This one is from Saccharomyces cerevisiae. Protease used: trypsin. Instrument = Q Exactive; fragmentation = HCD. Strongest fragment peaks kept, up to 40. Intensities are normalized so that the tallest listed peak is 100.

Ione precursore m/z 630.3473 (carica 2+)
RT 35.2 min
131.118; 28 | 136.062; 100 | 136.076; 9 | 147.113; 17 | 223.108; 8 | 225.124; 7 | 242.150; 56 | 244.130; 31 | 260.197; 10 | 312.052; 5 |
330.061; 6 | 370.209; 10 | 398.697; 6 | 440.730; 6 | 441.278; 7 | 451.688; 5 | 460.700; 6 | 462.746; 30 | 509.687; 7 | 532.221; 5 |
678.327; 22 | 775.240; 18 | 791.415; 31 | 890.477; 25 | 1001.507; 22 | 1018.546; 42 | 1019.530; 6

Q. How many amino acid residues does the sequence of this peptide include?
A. Peptide length = 11 residues.

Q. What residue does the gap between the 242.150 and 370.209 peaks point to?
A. The two peaks differ by 128.059; this matches glutamine (Q), residue mass 128.059.

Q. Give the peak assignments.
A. [(147.113, "y1"), (260.197, "y2"), (678.327, "y6"), (791.415, "y7"), (890.477, "y8"), (1018.546, "y9"), (242.150, "b2"), (370.209, "b3"), (1001.507, "y9-NH3"), (225.124, "b2-NH3")]

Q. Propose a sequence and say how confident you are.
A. LQQVLSSEDIK, 99%